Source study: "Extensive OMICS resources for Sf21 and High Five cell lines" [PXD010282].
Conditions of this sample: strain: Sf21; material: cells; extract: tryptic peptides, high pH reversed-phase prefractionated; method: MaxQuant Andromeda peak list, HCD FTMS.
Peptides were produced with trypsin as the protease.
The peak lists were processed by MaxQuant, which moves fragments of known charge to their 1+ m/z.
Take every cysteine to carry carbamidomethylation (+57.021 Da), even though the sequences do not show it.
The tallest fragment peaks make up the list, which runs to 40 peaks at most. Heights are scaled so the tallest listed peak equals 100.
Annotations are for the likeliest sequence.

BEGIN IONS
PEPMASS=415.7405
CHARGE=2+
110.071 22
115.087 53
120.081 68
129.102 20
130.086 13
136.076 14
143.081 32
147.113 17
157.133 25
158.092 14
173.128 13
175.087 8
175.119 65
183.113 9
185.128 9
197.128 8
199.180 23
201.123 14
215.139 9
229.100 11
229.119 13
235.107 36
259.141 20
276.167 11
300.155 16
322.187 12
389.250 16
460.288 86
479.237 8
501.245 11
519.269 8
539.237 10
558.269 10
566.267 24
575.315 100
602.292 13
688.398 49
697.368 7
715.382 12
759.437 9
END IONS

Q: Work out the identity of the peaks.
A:
y(1) +R: 175.119
y(2) +T: 276.167
y(3) +L: 389.250
y(4) +A: 460.288
y(5) +D: 575.315
y(6) +L: 688.398
y(7) +A: 759.437
b(2) +AA: 143.081
y(1)-NH3: 158.092
y(2)-NH3: 259.141
a(2): 115.087
internal AL-CO: 157.133
internal AL: 185.128
internal LT-H2O: 197.128
internal LD-CO: 201.123
internal LT: 215.139
internal LD: 229.119
internal ALD: 300.155

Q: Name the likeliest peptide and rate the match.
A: AALDALTR
Est. probability: 0.99

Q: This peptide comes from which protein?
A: SFRICE_008013 (SFRICE_008013, A0A2H1WQD7, Spodoptera frugiperda), residues 154 to 161; it is shared, with other genes numbering 1.

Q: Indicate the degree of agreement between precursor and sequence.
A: Referenced to the computed m/z of 415.7402, the error is +0.8 ppm.